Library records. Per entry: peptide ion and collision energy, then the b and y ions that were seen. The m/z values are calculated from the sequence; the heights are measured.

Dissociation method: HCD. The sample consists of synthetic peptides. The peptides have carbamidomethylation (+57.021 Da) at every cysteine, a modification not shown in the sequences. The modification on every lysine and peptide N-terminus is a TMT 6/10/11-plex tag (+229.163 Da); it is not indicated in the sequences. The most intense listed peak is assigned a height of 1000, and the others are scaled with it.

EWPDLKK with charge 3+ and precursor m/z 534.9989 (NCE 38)
```text
m/z: 423.812 ab: 1000 id: y3^2
m/z: 359.213 ab: 560 id: b1
m/z: 529.852 ab: 500 id: y5^2
m/z: 545.292 ab: 240 id: b2
m/z: 622.892 ab: 230 id: y6^2
m/z: 757.372 ab: 220 id: b4
m/z: 376.276 ab: 190 id: y1
m/z: 614.361 ab: 50 id: b6^2
m/z: 481.326 ab: 40 id: y4^2
m/z: 1058.697 ab: 40 id: y5
m/z: 367.270 ab: 30 id: y2^2
m/z: 733.534 ab: 10 id: y2
m/z: 846.618 ab: 10 id: y3
m/z: 870.456 ab: 10 id: b5
m/z: 961.645 ab: 10 id: y4
```

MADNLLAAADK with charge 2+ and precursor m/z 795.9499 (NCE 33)
```text
m/z: 376.276 ab: 1000 id: y1
m/z: 547.275 ab: 570 id: b3
m/z: 633.377 ab: 300 id: y4
m/z: 361.211 ab: 290 id: b1
m/z: 704.414 ab: 280 id: y5
m/z: 774.402 ab: 280 id: b5
m/z: 661.318 ab: 240 id: b4
m/z: 887.486 ab: 200 id: b6
m/z: 562.340 ab: 180 id: y3
m/z: 491.303 ab: 170 id: y2
m/z: 817.498 ab: 170 id: y6
m/z: 432.248 ab: 150 id: b2
m/z: 958.523 ab: 140 id: b7
m/z: 1044.625 ab: 120 id: y8
m/z: 1215.624 ab: 100 id: b10
m/z: 1029.560 ab: 70 id: b8
m/z: 930.582 ab: 50 id: y7
m/z: 1230.689 ab: 50 id: y10
m/z: 1100.597 ab: 30 id: b9
m/z: 1159.652 ab: 30 id: y9
```

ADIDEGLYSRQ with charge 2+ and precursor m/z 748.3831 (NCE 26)
```text
m/z: 644.345 ab: 1000 id: b4
m/z: 852.421 ab: 870 id: y7
m/z: 675.349 ab: 680 id: b10^2
m/z: 416.234 ab: 580 id: b2
m/z: 723.378 ab: 400 id: y6
m/z: 1080.532 ab: 360 id: y9
m/z: 773.388 ab: 310 id: b5
m/z: 943.493 ab: 280 id: b7
m/z: 830.409 ab: 170 id: b6
m/z: 1195.559 ab: 150 id: y10
m/z: 1106.557 ab: 140 id: b8
m/z: 301.207 ab: 130 id: b1
m/z: 967.448 ab: 120 id: y8
m/z: 529.318 ab: 100 id: b3
m/z: 147.076 ab: 60 id: y1
m/z: 553.273 ab: 50 id: y4
m/z: 666.357 ab: 40 id: y5
m/z: 390.210 ab: 30 id: y3
m/z: 303.178 ab: 20 id: y2
```

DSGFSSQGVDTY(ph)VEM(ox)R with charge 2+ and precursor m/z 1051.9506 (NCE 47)
```text
m/z: 345.197 ab: 1000 id: b1
m/z: 175.119 ab: 830 id: y1
m/z: 489.251 ab: 710 id: b3
m/z: 636.319 ab: 500 id: b4
m/z: 432.229 ab: 420 id: b2
m/z: 723.351 ab: 390 id: b5
m/z: 995.463 ab: 300 id: b8
m/z: 810.383 ab: 220 id: b6
m/z: 938.442 ab: 210 id: b7
m/z: 1209.558 ab: 120 id: b10
m/z: 1094.532 ab: 70 id: b9
m/z: 322.154 ab: 50 id: y2
```

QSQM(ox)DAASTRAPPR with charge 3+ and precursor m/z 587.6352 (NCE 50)
```text
m/z: 175.119 ab: 1000 id: y1
m/z: 358.229 ab: 950 id: b1
m/z: 445.261 ab: 780 id: b2
m/z: 369.224 ab: 760 id: y3
m/z: 440.262 ab: 680 id: y4
m/z: 573.319 ab: 540 id: b3
m/z: 463.762 ab: 480 id: y9^2
m/z: 298.685 ab: 300 id: y5^2
m/z: 272.172 ab: 260 id: y2
m/z: 349.209 ab: 220 id: y6^2
m/z: 428.243 ab: 160 id: y8^2
m/z: 521.275 ab: 60 id: y10^2
m/z: 392.725 ab: 50 id: y7^2
m/z: 835.382 ab: 30 id: b5
m/z: 926.517 ab: 30 id: y9
m/z: 661.322 ab: 20 id: b10^2
m/z: 784.442 ab: 20 id: y7
m/z: 697.410 ab: 10 id: y6
m/z: 1041.544 ab: 10 id: y10
```

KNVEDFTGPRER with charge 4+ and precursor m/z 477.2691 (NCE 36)
```text
m/z: 522.808 ab: 1000 id: b5^2
m/z: 431.730 ab: 620 id: y7^2
m/z: 596.342 ab: 150 id: b6^2
m/z: 175.119 ab: 140 id: y1
m/z: 465.295 ab: 130 id: b4^2
m/z: 400.773 ab: 110 id: b3^2
m/z: 577.986 ab: 100 id: b11^3
m/z: 351.239 ab: 80 id: b2^2
m/z: 489.244 ab: 60 id: y8^2
m/z: 307.672 ab: 50 id: y5^2
m/z: 553.765 ab: 50 id: y9^2
m/z: 294.218 ab: 40 id: b1^2
m/z: 534.972 ab: 40 id: b10^3
m/z: 660.321 ab: 40 id: y11^2
m/z: 358.196 ab: 30 id: y6^2
m/z: 646.866 ab: 30 id: b7^2
m/z: 675.377 ab: 30 id: b8^2
m/z: 279.161 ab: 20 id: y4^2
m/z: 304.162 ab: 20 id: y2
m/z: 603.299 ab: 20 id: y10^2
m/z: 614.337 ab: 20 id: y5
m/z: 715.385 ab: 10 id: y6
```

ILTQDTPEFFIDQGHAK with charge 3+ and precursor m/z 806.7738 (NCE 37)
```text
m/z: 376.276 ab: 1000 id: y1
m/z: 447.313 ab: 750 id: y2
m/z: 901.519 ab: 710 id: b6
m/z: 800.472 ab: 660 id: b5
m/z: 343.254 ab: 640 id: b1
m/z: 641.393 ab: 430 id: y4
m/z: 884.479 ab: 430 id: y6
m/z: 1127.615 ab: 350 id: b8
m/z: 292.690 ab: 270 id: y3^2
m/z: 456.338 ab: 270 id: b2
m/z: 557.386 ab: 220 id: b3
m/z: 685.445 ab: 210 id: b4
m/z: 769.452 ab: 190 id: y5
m/z: 997.563 ab: 180 id: y7
m/z: 1274.683 ab: 160 id: b9
m/z: 442.743 ab: 130 id: y6^2
m/z: 321.200 ab: 90 id: y4^2
m/z: 998.572 ab: 90 id: b7
m/z: 1144.631 ab: 80 id: y8
m/z: 385.230 ab: 70 id: y5^2
m/z: 499.285 ab: 70 id: y7^2
m/z: 1421.751 ab: 70 id: b10
m/z: 759.401 ab: 60 id: y11^2
m/z: 572.819 ab: 50 id: y8^2
m/z: 646.353 ab: 50 id: y9^2
m/z: 1291.700 ab: 50 id: y9
m/z: 1517.795 ab: 40 id: y11
m/z: 867.438 ab: 30 id: y13^2
m/z: 809.925 ab: 20 id: y12^2
m/z: 1420.742 ab: 20 id: y10
m/z: 1534.835 ab: 20 id: b11
m/z: 1649.862 ab: 20 id: b12
```

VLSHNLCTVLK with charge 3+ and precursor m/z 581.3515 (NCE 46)
```text
m/z: 529.355 ab: 1000 id: b3
m/z: 376.276 ab: 630 id: y1
m/z: 390.732 ab: 500 id: b5^2
m/z: 442.323 ab: 470 id: b2
m/z: 489.360 ab: 440 id: y2
m/z: 333.710 ab: 350 id: b4^2
m/z: 329.239 ab: 340 id: b1
m/z: 588.428 ab: 160 id: y3
m/z: 666.414 ab: 140 id: b4
m/z: 689.476 ab: 100 id: y4
m/z: 447.274 ab: 70 id: b6^2
m/z: 849.507 ab: 60 id: y5
m/z: 780.457 ab: 50 id: b5
m/z: 425.257 ab: 30 id: y5^2
m/z: 893.541 ab: 30 id: b6
```

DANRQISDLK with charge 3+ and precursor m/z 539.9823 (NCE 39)
```text
m/z: 565.294 ab: 1000 id: b8^2
m/z: 489.360 ab: 770 id: y2
m/z: 691.419 ab: 500 id: y4
m/z: 343.693 ab: 380 id: b4^2
m/z: 637.375 ab: 370 id: y9^2
m/z: 376.276 ab: 320 id: y1
m/z: 345.197 ab: 250 id: b1
m/z: 604.387 ab: 180 id: y3
m/z: 530.277 ab: 160 id: b3
m/z: 804.503 ab: 130 id: y5
m/z: 416.234 ab: 110 id: b2
m/z: 407.722 ab: 100 id: b5^2
m/z: 686.378 ab: 90 id: b4
m/z: 932.561 ab: 70 id: y6
m/z: 621.836 ab: 60 id: b9^2
m/z: 464.264 ab: 50 id: b6^2
m/z: 507.780 ab: 50 id: b7^2
m/z: 1129.580 ab: 50 id: b8
m/z: 544.835 ab: 30 id: y7^2
m/z: 601.856 ab: 30 id: y8^2
m/z: 927.521 ab: 30 id: b6
m/z: 245.184 ab: 20 id: y2^2
```

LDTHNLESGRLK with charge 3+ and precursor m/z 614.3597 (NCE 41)
```text
m/z: 376.276 ab: 1000 id: y1
m/z: 458.281 ab: 770 id: b2
m/z: 405.719 ab: 510 id: b5^2
m/z: 692.399 ab: 420 id: y10^2
m/z: 559.329 ab: 320 id: b3
m/z: 395.261 ab: 300 id: y5^2
m/z: 489.360 ab: 290 id: y2
m/z: 348.698 ab: 280 id: b4^2
m/z: 696.388 ab: 220 id: b4
m/z: 343.254 ab: 200 id: b1
m/z: 641.875 ab: 200 id: y9^2
m/z: 749.912 ab: 160 id: y11^2
m/z: 1145.684 ab: 160 id: y8
m/z: 810.431 ab: 150 id: b5
m/z: 1031.641 ab: 130 id: y7
m/z: 462.261 ab: 110 id: b6^2
m/z: 573.346 ab: 100 id: y8^2
m/z: 1052.557 ab: 100 id: b7
m/z: 676.860 ab: 90 id: b10^2
m/z: 918.557 ab: 90 id: y6
m/z: 516.324 ab: 70 id: y7^2
```

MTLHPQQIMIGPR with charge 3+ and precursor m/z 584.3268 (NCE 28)
```text
m/z: 520.289 ab: 1000 id: y9^2
m/z: 712.401 ab: 630 id: b4
m/z: 575.342 ab: 340 id: b3
m/z: 814.460 ab: 250 id: y7
m/z: 356.704 ab: 130 id: b4^2
m/z: 469.260 ab: 130 id: b6^2
m/z: 533.289 ab: 130 id: b7^2
m/z: 573.318 ab: 130 id: y5
m/z: 686.402 ab: 130 id: y6
m/z: 589.831 ab: 100 id: b8^2
m/z: 1039.572 ab: 100 id: y9
m/z: 329.193 ab: 80 id: y3
m/z: 655.352 ab: 60 id: b9^2
m/z: 942.519 ab: 60 id: y8
m/z: 442.277 ab: 50 id: y4
m/z: 462.258 ab: 40 id: b2
m/z: 588.819 ab: 30 id: y10^2
m/z: 711.894 ab: 30 id: b10^2
m/z: 740.404 ab: 30 id: b11^2
m/z: 361.211 ab: 20 id: b1
m/z: 405.231 ab: 20 id: b5^2
m/z: 471.763 ab: 20 id: y8^2
m/z: 175.119 ab: 10 id: y1
```

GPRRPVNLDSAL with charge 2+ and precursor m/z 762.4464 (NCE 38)
```text
m/z: 617.865 ab: 1000 id: b9^2
m/z: 503.809 ab: 80 id: b7^2
m/z: 560.351 ab: 80 id: b8^2
m/z: 661.381 ab: 70 id: b10^2
m/z: 696.899 ab: 70 id: b11^2
m/z: 287.192 ab: 50 id: b1
m/z: 446.788 ab: 50 id: b6^2
m/z: 696.447 ab: 40 id: b4
m/z: 203.139 ab: 30 id: y2
m/z: 540.346 ab: 30 id: b3
m/z: 132.102 ab: 20 id: y1
m/z: 619.354 ab: 20 id: y11^2
m/z: 828.446 ab: 20 id: y8
m/z: 984.547 ab: 20 id: y9
```